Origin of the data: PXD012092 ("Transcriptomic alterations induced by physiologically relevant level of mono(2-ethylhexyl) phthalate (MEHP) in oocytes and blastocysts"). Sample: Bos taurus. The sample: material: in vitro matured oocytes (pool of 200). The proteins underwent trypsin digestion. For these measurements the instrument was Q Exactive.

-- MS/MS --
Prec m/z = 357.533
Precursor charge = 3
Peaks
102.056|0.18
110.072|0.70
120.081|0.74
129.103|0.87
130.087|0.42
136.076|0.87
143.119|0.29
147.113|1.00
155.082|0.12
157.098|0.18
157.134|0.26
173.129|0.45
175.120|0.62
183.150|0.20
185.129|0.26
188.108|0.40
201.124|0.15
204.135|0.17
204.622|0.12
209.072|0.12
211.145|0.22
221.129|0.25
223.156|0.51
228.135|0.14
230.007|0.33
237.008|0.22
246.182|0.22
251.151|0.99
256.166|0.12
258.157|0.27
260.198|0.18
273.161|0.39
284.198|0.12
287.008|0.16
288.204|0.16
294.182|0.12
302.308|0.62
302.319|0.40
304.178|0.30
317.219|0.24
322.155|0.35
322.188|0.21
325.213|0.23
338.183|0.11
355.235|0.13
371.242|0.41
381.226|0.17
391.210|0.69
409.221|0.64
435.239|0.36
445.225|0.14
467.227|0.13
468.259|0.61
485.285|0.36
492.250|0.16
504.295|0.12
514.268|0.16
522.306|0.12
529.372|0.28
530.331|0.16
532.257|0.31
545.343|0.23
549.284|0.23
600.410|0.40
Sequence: HLASLNLM[Oxidation]R - firm
PTMs: oxidation on M8
Elemental formula: C45H79N15O13S
Theoretical neutral mass: 1069.5702 Da
Explained intensity: 35%
Bonds covered: 7 of 8
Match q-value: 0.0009
Protein: NACHT, LRR and PYD domains-containing protein 5 (NLRP5, Q647I9)
Position in protein: 1021-1029
Organism: Bos taurus
Order not shown by the fragments: H1-L2
What each peak is:
110.07  immonium H
175.12  y1+
223.16  a2+
251.15  b2+
258.16  y2-CH4SO+
304.18  b3-H2O+
322.16  y2+
322.19  b3+
371.24  y3-CH4SO+
381.23  a4+
391.21  b4-H2O+
409.22  b4+
435.24  y3+
485.29  y4-CH4SO+
504.30  b5-H2O+
522.31  b5+
532.26  y4-NH3+
549.28  y4+